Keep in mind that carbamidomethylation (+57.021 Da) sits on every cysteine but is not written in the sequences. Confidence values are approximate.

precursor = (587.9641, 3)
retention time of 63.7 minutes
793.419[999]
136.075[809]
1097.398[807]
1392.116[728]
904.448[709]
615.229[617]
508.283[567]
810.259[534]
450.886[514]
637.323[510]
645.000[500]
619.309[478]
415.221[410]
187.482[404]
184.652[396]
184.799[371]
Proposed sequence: QEDNQLLQGVEIYGR (probable)
Mods: none; Backbone bonds with an ion: 4 of 14; Order not fixed by the main ion series: Q1-Q5, L6-Q8, G9-V10, I12-R15
Peak assignments: 136.075 imm(Y) | 508.283 y4 | 615.229 b5 | 619.309 y5-18 | 637.323 y5 | 793.419 y7 | 904.448 y8-17

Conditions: Source organism: Paramecium tetraurelia. Digest: trypsin. Note that the instrument was timsTOF Pro 2.